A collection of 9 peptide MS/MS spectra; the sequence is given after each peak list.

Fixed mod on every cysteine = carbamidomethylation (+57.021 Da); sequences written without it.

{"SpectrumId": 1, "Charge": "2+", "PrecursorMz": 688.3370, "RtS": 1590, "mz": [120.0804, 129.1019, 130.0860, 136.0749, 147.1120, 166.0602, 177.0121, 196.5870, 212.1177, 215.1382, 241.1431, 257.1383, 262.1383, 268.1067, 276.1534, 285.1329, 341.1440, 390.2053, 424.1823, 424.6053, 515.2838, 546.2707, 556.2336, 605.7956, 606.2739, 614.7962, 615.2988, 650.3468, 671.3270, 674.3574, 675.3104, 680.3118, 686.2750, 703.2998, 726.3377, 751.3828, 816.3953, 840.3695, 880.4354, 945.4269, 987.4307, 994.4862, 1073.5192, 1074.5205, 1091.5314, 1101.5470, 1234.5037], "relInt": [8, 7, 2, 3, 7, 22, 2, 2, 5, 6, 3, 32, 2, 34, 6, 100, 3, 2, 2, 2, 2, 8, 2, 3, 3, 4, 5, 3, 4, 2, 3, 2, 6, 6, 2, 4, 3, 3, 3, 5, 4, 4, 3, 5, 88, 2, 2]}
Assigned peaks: {"y1": 147.1120, "y2": 276.1534, "y5": 650.3468, "y7": 880.4354, "y8": 994.4862, "y9": 1091.5314, "y9^2": 546.2707, "y10^2": 614.7962, "b2": 285.1329, "b8": 987.4307, "y1-H2O": 129.1019, "y1-NH3": 130.0860, "y9-H2O": 1073.5192, "y10-H2O^2": 605.7956, "b10-H2O^2": 606.2739, "a2": 257.1383, "int. PNE": 341.1440, "int. PNETN": 556.2336, "int. PNETNF": 703.2998, "F immonium": 120.0804, "y10^2 iso1": 615.2988}
Matches:
  FHPNETNFIEK	99%

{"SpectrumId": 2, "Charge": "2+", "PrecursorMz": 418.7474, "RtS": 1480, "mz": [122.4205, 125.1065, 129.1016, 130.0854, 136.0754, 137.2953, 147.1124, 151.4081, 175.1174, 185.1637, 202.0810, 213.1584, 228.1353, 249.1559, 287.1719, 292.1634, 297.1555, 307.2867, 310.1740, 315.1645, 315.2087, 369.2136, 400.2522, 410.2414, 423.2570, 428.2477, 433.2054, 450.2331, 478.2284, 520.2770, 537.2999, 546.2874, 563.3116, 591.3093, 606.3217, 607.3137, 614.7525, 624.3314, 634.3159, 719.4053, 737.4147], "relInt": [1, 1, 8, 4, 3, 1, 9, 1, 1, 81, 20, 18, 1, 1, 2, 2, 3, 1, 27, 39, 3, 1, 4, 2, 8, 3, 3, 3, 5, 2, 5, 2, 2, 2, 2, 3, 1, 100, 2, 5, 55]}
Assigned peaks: {"y1": 147.1124, "y2": 310.1740, "y3": 423.2570, "y4": 537.2999, "y5": 624.3314, "y6": 737.4147, "y6^2": 369.2136, "b2": 213.1584, "y1-H2O": 129.1016, "y1-NH3": 130.0854, "y2-H2O": 292.1634, "y4-NH3": 520.2770, "y5-H2O": 606.3217, "y6-H2O": 719.4053, "a2": 185.1637, "int. SN": 202.0810, "int. LSN-H2O": 297.1555, "int. LSN": 315.1645, "int. LSNL": 428.2477, "int. SNLY": 478.2284, "Y immonium": 136.0754}
Matches:
  VLSNLYK	99%

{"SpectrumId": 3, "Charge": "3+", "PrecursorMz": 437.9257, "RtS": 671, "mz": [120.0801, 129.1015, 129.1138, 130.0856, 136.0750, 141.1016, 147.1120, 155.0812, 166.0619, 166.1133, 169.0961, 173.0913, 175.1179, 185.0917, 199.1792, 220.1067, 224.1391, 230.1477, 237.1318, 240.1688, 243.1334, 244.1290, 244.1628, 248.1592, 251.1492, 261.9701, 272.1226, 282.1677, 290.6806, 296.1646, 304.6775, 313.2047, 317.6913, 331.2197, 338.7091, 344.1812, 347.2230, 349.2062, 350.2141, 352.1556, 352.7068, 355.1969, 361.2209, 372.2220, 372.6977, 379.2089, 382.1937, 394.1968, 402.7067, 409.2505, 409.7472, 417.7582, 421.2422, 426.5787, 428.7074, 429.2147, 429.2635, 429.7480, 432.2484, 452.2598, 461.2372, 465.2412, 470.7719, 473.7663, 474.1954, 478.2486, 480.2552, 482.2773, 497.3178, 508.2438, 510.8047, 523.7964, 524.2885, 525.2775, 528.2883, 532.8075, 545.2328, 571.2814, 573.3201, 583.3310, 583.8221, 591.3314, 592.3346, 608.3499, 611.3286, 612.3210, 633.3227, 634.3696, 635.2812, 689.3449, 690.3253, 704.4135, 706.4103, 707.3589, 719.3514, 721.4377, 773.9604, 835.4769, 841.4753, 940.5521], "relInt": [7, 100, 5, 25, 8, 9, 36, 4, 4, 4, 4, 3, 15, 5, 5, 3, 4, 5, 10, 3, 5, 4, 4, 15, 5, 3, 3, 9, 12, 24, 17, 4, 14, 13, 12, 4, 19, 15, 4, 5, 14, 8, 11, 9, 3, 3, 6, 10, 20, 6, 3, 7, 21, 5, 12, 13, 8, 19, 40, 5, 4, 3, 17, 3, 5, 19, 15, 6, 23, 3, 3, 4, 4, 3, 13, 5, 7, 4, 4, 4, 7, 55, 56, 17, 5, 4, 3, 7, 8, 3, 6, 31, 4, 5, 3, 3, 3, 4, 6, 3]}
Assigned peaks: {"y1": 147.1120, "y2": 248.1592, "y3": 349.2062, "y4": 478.2486, "y5": 591.3314, "y6": 704.4135, "y6^2": 352.7068, "y7": 841.4753, "y7^2": 421.2422, "y8": 940.5521, "y8^2": 470.7719, "y9^2": 528.2883, "y10^2": 592.3346, "b2^2": 129.1015, "b3": 372.2220, "b5": 608.3499, "b5^2": 304.6775, "b6": 721.4377, "b6^2": 361.2209, "b7^2": 417.7582, "b8^2": 482.2773, "b9^2": 532.8075, "b10^2": 583.3310, "y1-NH3": 130.0856, "y2-H2O": 230.1477, "y5-H2O": 573.3201, "y10-NH3^2": 583.8221, "b2-NH3": 240.1688, "b3-NH3": 355.1969, "b5-NH3^2": 296.1646, "b7-NH3^2": 409.2505, "b8-NH3^2": 473.7663, "b9-H2O^2": 523.7964, "b9-NH3^2": 524.2885, "parent-NH3^3": 432.2484, "int. VH": 237.1318, "int. LE": 243.1334, "int. KD": 244.1290, "int. HI": 251.1492, "int. LET": 344.1812, "int. VHI": 350.2141, "int. DVHI": 465.2412, "int. KDVH": 480.2552}
Matches:
  KKDVHILETTK	99%

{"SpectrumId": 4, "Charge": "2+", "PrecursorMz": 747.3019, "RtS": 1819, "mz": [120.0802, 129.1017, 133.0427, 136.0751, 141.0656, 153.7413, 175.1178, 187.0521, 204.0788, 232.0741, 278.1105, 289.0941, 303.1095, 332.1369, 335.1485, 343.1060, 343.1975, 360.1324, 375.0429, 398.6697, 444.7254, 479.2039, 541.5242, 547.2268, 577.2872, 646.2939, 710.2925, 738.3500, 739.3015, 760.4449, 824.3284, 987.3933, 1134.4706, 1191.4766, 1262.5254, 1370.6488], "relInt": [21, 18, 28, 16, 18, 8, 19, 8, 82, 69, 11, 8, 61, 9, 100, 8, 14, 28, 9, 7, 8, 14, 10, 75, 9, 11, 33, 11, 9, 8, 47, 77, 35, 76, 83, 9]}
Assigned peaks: {"y1": 175.1178, "y2": 335.1485, "y4": 547.2268, "y5": 710.2925, "y6": 824.3284, "y7": 987.3933, "y8": 1134.4706, "y9": 1191.4766, "y10": 1262.5254, "b2": 232.0741, "b3": 303.1095, "b4": 360.1324, "a1": 133.0427, "a2": 204.0788, "a4": 332.1369, "int. YN": 278.1105, "F immonium": 120.0802, "Y immonium": 136.0751}
Matches:
  CAAGFYNYPDCR	99%

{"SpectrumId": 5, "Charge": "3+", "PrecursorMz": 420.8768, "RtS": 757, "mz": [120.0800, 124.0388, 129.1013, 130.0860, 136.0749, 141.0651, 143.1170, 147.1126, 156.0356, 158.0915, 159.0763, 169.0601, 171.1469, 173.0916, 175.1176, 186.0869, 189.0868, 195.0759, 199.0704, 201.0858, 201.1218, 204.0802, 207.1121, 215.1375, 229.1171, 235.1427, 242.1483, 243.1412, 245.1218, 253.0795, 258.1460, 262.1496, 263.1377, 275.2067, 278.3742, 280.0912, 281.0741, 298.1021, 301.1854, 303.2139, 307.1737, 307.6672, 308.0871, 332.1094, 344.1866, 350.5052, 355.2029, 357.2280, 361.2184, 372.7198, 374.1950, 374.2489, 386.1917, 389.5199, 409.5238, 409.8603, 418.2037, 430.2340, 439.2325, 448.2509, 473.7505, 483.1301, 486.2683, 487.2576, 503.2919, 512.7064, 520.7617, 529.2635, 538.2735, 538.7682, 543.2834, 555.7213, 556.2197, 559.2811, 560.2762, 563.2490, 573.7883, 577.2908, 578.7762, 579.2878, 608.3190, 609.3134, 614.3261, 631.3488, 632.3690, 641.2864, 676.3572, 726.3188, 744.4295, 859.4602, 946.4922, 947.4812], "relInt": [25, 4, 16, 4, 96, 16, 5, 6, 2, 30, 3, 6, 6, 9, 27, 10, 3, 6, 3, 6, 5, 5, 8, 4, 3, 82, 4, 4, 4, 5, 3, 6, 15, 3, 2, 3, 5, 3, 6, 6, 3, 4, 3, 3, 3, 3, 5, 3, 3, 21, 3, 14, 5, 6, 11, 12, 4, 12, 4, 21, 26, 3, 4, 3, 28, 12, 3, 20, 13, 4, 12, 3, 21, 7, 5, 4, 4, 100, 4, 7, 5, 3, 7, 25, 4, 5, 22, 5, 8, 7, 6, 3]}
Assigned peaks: {"y1": 175.1176, "y2": 303.2139, "y3": 374.2489, "y4": 503.2919, "y5": 631.3488, "y6": 744.4295, "y6^2": 372.7198, "y7": 859.4602, "y7^2": 430.2340, "y8": 946.4922, "y8^2": 473.7505, "y9^2": 538.2735, "y10^2": 573.7883, "b2": 186.0869, "y3-NH3": 357.2280, "y4-NH3": 486.2683, "y4-H2O^2": 243.1412, "y5-NH3": 614.3261, "y5-H2O^2": 307.1737, "y5-NH3^2": 307.6672, "y9-H2O^2": 529.2635, "b2-NH3": 169.0601, "b3-NH3": 298.1021, "a2": 158.0915, "int. ESD": 332.1094}
Matches:
  NAESDLQEAKR	99%

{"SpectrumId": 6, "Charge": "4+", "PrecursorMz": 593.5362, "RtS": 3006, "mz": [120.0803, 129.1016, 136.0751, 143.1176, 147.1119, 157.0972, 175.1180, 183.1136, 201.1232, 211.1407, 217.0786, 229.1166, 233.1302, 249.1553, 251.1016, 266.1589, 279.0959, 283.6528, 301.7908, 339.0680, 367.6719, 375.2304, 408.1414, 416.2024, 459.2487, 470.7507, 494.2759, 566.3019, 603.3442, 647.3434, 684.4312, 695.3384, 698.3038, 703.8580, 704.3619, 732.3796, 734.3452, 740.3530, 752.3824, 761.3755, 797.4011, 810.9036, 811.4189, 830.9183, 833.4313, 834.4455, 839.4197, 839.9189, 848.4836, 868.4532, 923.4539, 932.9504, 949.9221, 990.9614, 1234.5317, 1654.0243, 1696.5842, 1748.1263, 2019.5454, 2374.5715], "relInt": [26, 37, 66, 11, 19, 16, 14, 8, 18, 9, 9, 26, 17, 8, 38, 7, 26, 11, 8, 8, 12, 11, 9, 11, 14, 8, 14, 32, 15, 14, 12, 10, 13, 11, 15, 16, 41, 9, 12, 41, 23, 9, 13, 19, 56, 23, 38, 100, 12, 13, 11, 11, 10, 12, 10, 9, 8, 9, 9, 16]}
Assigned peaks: {"y1": 147.1119, "y5": 566.3019, "y5^2": 283.6528, "y6": 695.3384, "y8": 923.4539, "y13^2": 797.4011, "y16^2": 932.9504, "b2": 229.1166, "y1-H2O": 129.1016, "y2-H2O": 266.1589, "a2": 201.1232, "Y immonium": 136.0751}
Matches:
  LDYDEAANEWLKEVEPNAHK	90%

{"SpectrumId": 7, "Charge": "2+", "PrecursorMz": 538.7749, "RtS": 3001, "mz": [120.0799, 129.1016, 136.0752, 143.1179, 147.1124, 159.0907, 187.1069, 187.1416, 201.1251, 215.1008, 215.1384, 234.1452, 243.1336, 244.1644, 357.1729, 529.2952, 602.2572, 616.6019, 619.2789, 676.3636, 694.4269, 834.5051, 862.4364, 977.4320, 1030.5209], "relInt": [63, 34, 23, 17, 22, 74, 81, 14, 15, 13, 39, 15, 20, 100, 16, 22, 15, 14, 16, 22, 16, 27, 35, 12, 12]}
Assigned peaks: {"y1": 147.1124, "y2": 244.1644, "y5": 529.2952, "y6": 676.3636, "y7": 862.4364, "b2": 215.1008, "y1-H2O": 129.1016, "a2": 187.1069, "F immonium": 120.0799, "W immonium": 159.0907}
Matches:
  DVWFGIDPK	99%

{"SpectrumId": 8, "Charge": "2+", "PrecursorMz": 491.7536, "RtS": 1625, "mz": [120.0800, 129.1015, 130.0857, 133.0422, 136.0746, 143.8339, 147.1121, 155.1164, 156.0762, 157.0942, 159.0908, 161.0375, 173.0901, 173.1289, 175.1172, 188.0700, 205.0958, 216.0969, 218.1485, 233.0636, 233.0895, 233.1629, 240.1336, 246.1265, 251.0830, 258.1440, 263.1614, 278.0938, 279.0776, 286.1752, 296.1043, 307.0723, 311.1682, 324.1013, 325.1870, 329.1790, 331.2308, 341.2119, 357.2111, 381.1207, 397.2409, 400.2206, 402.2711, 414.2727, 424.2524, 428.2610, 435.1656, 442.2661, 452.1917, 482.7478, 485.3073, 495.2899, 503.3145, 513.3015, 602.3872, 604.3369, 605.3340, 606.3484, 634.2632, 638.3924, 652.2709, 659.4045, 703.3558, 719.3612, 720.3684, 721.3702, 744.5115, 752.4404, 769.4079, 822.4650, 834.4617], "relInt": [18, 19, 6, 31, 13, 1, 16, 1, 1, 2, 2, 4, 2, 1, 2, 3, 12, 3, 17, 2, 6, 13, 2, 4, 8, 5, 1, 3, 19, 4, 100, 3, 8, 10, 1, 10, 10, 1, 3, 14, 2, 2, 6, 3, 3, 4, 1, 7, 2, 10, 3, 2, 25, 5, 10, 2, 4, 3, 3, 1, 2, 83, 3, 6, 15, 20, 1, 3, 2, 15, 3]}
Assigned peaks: {"y1": 147.1121, "y2": 218.1485, "y3": 331.2308, "y4": 402.2711, "y5": 503.3145, "y6": 602.3872, "y7": 659.4045, "y8": 822.4650, "b2": 324.1013, "b3": 381.1207, "b6": 652.2709, "y1-H2O": 129.1015, "y1-NH3": 130.0857, "y5-H2O": 485.3073, "b6-H2O": 634.2632, "a1": 133.0422, "a2": 296.1043, "parent-H2O^2": 482.7478, "int. TA": 173.0901, "int. GVT-H2O": 240.1336, "int. GVT": 258.1440, "int. TAL": 286.1752, "int. GVTA": 329.1790, "int. TALA": 357.2111, "Y immonium": 136.0746}
Matches:
  CYGVTALAK	99%

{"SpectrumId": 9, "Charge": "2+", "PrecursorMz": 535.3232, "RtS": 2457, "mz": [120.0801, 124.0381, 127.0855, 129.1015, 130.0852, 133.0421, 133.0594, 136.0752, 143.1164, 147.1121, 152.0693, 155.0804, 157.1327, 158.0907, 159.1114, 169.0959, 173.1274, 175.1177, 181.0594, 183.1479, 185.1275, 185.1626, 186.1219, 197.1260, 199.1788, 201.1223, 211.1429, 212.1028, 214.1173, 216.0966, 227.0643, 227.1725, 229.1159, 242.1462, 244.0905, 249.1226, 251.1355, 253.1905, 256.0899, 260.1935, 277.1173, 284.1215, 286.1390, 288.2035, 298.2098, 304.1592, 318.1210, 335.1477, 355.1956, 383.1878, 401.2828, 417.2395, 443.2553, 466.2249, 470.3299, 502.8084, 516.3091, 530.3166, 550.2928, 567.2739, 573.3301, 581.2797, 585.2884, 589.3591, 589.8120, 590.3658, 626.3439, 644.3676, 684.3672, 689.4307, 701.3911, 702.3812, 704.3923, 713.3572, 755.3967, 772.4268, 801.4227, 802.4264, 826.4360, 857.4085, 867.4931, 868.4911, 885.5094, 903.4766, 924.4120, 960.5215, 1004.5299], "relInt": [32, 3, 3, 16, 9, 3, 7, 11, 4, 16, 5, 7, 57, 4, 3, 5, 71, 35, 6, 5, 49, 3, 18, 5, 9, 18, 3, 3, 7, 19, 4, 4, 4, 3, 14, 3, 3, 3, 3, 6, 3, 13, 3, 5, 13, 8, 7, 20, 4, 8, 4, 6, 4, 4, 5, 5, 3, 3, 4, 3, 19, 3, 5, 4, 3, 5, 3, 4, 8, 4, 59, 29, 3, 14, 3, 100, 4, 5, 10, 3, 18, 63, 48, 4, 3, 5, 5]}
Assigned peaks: {"y1": 175.1177, "y2": 288.2035, "y3": 401.2828, "y5": 644.3676, "y6": 701.3911, "y7": 772.4268, "y8": 885.5094, "y8^2": 443.2553, "b2": 185.1275, "b3": 298.2098, "y1-NH3": 158.0907, "y6-NH3": 684.3672, "y7-NH3": 755.3967, "y8-H2O": 867.4931, "y8-NH3": 868.4911, "a2": 157.1327, "int. LI-CO": 199.1788, "int. NE-CO": 216.0966, "int. LI": 227.1725, "int. IAG": 242.1462, "int. NE": 244.0905}
Matches:
  ALIAGNELLR	99%

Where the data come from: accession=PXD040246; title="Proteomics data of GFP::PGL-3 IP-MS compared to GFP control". Species: Caenorhabditis elegans. Protein cleavage by trypsin. Spectra were acquired by HCD fragmentation; the instrument was Orbitrap Exploris 480.